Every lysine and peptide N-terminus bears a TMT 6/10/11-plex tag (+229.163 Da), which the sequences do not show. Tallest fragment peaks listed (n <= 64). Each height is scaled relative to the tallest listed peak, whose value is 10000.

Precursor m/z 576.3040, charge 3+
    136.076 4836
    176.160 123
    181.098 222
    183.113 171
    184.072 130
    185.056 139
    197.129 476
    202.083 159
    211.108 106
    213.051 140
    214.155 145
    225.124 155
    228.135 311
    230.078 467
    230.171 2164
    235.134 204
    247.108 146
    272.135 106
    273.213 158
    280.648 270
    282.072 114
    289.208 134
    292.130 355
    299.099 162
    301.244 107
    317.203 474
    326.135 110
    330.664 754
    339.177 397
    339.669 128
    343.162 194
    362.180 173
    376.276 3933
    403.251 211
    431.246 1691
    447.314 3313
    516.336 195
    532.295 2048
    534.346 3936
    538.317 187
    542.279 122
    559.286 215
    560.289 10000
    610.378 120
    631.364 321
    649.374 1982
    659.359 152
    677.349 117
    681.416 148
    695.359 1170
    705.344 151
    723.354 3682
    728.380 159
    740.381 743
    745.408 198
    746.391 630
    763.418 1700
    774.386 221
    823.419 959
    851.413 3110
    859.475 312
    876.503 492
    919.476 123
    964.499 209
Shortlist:
1. SNEYQLNDSAK (confidence 0.99)
PTMs: only the fixed ones; Elemental formula: C68[13C]8H121N17[15N]2O26; Error: -2.2 ppm; Intensity explained: 88%; Bonds covered: 10 of 10; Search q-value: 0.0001; From protein: G protein alpha o subunit (Galphao, P16378); Order not shown by the fragments: none
Interpreted peaks:
| m/z | ion |
|---|---|
| 136.08 | imm(Y) |
| 202.08 | internal ND-CO |
| 228.14 | internal LN |
| 230.08 | internal ND |
| 230.17 | cleaved tag |
| 289.21 | a1 |
| 292.13 | internal YQ |
| 317.20 | b1 |
| 343.16 | internal LND |
| 376.28 | y1 |
| 403.25 | a2 |
| 431.25 | b2 |
| 447.31 | y2 |
| 516.34 | y3-H2O |
| 532.30 | a3 |
| 534.35 | y3 |
| 542.28 | b3-H2O |
| 560.29 | b3 |
| 631.36 | y4-H2O |
| 649.37 | y4 |
| 695.36 | a4 |
| 705.34 | b4-H2O |
| 723.35 | b4 |
| 745.41 | y5-H2O |
| 746.39 | y5-NH3 |
| 763.42 | y5 |
| 823.42 | a5 |
| 851.41 | b5 |
| 859.48 | y6-NH3 |
| 876.50 | y6 |
| 964.50 | b6 |

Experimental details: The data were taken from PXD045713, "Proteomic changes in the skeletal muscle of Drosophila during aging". Origin (species): Drosophila melanogaster. Sample conditions: run type: fraction series; strain: w1118; material: thorax (skeletal muscle), male; mixed conditions: age 1 week and 8 weeks; fraction: 6. The peptides come from proteins digested with trypsin. Instrument: Orbitrap Fusion (fragmentation by HCD).